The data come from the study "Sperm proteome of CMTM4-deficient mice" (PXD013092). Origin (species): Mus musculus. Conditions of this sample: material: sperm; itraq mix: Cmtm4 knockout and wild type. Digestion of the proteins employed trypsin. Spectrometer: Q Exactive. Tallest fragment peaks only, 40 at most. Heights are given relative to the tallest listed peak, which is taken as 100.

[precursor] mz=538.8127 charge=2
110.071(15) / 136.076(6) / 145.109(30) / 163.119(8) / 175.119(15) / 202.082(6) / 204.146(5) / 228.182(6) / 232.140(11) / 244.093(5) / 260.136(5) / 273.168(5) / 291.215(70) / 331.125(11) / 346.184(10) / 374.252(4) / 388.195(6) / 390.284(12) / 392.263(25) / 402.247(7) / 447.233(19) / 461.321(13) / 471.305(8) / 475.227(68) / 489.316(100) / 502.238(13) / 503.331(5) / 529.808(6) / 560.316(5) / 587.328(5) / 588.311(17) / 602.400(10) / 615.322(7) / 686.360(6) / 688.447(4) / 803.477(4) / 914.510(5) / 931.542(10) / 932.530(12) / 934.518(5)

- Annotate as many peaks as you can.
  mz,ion
291.215,y1 +K[iTRAQ4plex]
392.263,y2 +T
489.316,y3 +P
602.400,y4 +I
232.140,b1 +[iTRAQ4plex]-S
346.184,b2 +N
475.227,b3 +E
588.311,b4 +I
374.252,y2-H2O
471.305,y3-H2O
204.146,a1
447.233,a3
560.316,a4
529.808,p-H2O^2+
244.093,internal NE
145.109,intact tag

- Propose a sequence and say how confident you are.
  [iTRAQ4plex]-SNEIPTK[iTRAQ4plex]
Match probability: 99%

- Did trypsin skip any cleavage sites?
  None were missed.

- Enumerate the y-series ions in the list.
  y1, y2, y3 and y4.